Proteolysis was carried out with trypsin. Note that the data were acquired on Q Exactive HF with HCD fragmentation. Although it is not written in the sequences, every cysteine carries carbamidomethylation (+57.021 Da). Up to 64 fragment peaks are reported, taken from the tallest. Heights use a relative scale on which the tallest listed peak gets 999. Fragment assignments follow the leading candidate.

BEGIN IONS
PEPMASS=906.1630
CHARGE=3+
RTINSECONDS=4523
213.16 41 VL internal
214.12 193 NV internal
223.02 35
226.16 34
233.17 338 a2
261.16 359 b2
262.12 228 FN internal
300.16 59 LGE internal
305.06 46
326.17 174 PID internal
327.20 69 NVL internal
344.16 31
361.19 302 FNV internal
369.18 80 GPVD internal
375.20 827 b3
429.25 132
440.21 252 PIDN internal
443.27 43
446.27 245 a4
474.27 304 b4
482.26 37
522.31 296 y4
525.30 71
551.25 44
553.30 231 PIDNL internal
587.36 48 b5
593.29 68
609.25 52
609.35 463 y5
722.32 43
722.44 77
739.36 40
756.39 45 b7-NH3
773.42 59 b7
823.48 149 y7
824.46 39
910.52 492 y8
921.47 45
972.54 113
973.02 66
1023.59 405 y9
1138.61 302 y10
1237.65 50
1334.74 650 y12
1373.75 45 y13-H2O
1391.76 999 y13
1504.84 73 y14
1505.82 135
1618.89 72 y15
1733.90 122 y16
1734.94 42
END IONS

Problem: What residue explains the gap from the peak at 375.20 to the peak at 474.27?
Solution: The gap comes to 99.07. The residue that fits is valine (V), residue mass 99.07.

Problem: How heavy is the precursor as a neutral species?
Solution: 2715.467 Da, found by subtracting 1.00728 from the m/z and multiplying the difference by 3.

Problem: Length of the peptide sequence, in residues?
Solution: 25 residues in total.

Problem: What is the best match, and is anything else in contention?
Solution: IFNVLGEPIDNLGPVDISTISPIHR - firm